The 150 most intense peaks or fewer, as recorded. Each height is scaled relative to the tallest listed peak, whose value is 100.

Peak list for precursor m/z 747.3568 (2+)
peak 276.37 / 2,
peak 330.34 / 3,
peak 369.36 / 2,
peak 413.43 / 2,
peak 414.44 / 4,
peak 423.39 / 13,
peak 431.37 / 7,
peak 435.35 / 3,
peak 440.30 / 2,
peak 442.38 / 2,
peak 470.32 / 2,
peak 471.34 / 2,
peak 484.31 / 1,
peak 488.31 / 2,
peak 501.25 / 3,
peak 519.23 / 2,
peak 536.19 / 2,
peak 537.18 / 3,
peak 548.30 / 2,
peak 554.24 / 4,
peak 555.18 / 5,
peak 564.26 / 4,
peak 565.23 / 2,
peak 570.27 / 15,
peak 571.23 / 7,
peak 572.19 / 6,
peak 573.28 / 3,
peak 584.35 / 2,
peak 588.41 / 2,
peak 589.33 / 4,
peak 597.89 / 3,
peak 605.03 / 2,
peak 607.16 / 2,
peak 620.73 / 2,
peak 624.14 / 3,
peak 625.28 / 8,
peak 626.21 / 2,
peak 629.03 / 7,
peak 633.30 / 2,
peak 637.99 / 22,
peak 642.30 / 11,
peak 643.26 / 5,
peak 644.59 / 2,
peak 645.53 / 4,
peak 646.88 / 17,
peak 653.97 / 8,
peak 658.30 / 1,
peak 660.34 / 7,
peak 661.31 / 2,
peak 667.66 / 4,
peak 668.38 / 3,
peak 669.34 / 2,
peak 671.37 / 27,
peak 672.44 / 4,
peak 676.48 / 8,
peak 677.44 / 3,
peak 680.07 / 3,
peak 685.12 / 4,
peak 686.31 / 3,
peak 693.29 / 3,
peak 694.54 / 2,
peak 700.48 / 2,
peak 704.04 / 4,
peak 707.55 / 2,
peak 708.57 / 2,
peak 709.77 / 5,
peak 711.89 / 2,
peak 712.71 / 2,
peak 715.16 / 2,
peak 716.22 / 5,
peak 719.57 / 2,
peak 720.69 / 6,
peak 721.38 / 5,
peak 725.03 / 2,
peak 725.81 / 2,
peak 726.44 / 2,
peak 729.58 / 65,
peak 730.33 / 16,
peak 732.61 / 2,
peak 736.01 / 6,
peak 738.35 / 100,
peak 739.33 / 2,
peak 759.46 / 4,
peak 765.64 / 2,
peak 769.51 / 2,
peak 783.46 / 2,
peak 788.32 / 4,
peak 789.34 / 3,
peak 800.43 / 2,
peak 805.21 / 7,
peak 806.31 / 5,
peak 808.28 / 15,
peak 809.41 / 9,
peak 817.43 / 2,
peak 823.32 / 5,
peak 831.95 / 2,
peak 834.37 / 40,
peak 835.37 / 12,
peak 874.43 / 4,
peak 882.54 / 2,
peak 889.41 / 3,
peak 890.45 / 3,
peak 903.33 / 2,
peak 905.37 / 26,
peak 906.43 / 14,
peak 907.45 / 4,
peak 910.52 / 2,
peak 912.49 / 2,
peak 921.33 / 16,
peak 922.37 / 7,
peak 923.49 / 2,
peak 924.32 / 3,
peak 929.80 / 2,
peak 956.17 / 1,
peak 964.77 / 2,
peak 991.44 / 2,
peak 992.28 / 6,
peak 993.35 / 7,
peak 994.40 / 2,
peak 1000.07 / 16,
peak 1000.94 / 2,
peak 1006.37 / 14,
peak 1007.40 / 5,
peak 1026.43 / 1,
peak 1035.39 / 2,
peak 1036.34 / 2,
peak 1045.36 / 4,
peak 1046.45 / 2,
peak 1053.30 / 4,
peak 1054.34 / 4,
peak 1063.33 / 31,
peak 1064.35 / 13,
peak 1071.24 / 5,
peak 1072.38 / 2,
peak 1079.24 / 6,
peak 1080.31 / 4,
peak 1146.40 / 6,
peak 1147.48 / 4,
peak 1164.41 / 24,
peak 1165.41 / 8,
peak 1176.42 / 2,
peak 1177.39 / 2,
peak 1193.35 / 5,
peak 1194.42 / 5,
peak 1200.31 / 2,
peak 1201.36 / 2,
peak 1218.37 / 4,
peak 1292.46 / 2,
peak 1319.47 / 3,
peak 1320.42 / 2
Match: SNQTGTAYTFFTR, probability 99%
Modifications: none
Molecular formula: C66H96N18O22
Monoisotopic mass: 1492.6947 Da
Explained intensity: 45%
Bonds covered: 11 of 12
Residues whose order the peaks leave open: S1-N2
Matched peaks: y3 = 423.39 | y4 = 570.27 | y5 = 671.37 | y6 = 834.37 | y7 = 905.37 | y8 = 1006.37 | y9 = 1063.33 | y10 = 1164.41 | y11^2+ = 646.88 | b6 = 589.33 | b7 = 660.34 | b8 = 823.32 | b9 = 924.32 | b11 = 1218.37 | b12 = 1319.47 | y11-H2O^2+ = 637.99 | b7-H2O = 642.30 | b8-H2O = 805.21 | b10-NH3 = 1054.34 | prec-H2O^2+ = 738.35 | b7 isotope = 661.31 | y5 isotope = 672.44 | y6 isotope = 835.37 | y8 isotope = 1007.40 | y9 isotope = 1064.35 | y10 isotope = 1165.41 | b12 isotope = 1320.42

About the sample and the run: Sample: Bemisia tabaci. Recorded for this sample: material: whole adult insects; medium: cotton seedlings. Protein digestion was performed with trypsin. The mass spectrometer used for acquisition was LTQ Orbitrap Velos. Fragment masses are of low resolution, good to about 0.5 m/z.